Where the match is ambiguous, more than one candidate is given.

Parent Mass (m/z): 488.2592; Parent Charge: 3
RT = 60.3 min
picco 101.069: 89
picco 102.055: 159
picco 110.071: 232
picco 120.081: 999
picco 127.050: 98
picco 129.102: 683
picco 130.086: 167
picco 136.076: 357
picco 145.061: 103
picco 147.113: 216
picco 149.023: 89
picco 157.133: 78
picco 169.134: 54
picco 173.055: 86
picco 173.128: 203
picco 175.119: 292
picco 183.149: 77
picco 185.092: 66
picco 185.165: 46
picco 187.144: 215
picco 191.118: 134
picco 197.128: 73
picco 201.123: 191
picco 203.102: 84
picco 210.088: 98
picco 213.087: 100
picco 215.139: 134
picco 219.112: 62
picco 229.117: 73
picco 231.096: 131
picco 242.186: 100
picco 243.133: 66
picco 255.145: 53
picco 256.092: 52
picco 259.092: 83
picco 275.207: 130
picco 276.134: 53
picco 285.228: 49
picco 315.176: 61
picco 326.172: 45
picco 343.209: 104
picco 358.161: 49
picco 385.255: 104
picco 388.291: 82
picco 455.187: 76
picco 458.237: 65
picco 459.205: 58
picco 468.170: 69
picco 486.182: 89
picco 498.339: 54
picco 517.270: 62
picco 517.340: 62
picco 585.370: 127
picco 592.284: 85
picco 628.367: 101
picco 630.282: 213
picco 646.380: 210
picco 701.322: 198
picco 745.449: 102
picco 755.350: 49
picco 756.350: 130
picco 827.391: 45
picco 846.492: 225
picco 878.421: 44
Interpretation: DGTETITVEELKK
Conf.: firm
Also possible: nothing close
Mods: none | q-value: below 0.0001 | Taxon: Schistosoma mansoni | Residues whose order the peaks leave open: D1-G2, T3-I6
Fragment ions:
m/z 102.055: immonium E
m/z 129.102: y1-H2O
m/z 130.086: y1-NH3
m/z 145.061: a2
m/z 147.113: y1
m/z 173.055: b2
m/z 256.092: b3-H2O
m/z 275.207: y2
m/z 315.176: y5-NH3^2+
m/z 388.291: y3
m/z 486.182: b5-H2O
m/z 517.340: y4
m/z 628.367: y5-H2O
m/z 646.380: y5
m/z 745.449: y6
m/z 846.492: y7

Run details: This one is from Schistosoma mansoni. Sample conditions: material: male posterior third (back end); time: adult, 45 days after mouse infection; sex: male. The peptides come from proteins digested with trypsin.